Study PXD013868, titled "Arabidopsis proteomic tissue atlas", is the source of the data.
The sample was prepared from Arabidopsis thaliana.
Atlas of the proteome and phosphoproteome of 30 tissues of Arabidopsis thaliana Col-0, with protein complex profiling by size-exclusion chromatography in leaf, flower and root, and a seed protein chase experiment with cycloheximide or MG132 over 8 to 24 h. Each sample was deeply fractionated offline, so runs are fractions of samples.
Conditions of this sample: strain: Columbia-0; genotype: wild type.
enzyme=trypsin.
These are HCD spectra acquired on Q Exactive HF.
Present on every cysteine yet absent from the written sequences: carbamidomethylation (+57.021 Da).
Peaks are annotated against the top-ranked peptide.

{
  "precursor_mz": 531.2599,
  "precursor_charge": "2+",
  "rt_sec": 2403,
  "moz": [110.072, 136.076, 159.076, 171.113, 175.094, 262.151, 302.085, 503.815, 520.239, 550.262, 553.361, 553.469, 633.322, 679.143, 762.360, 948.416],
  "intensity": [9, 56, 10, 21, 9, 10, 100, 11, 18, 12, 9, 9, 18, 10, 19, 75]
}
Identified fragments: 171.113 (b2); 262.151 (y2); 520.239 (y4); 633.322 (y5); 762.360 (y6); 948.416 (y8)
Best match: IGEELEESR, probability 99%
Modifications: none
Chemical formula: C43H72N12O19
Share of listed intensity explained: 41%